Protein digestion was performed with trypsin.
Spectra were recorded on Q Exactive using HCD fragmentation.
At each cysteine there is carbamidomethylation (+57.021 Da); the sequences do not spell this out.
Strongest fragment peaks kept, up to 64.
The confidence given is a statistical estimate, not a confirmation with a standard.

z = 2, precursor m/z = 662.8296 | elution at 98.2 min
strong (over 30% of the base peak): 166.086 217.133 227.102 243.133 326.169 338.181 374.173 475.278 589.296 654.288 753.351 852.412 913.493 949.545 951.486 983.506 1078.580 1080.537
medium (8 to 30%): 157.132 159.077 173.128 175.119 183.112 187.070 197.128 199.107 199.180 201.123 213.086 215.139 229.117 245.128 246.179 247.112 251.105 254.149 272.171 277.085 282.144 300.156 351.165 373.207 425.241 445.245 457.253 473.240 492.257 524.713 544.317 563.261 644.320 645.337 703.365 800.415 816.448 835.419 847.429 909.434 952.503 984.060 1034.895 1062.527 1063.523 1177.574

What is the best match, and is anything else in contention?
FPEVVVSNDYR (0.99)

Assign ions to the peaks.
mz,ion
175.119,y(1)
217.133,a(2)
245.128,b(2)
326.169,int(PEV)
338.181,y(2)
374.173,b(3)
425.241,int(PEVV)
445.245,a(4)
473.240,b(4)
589.296,y(10)++
654.288,y(5)
753.351,y(6)
852.412,y(7)
951.486,y(8)
1062.527,y(9)-H2O
1063.523,y(9)-NH3
1080.537,y(9)
1177.574,y(10)

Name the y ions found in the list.
y1, y2, y5, y6, y7, y8, y9 and y10.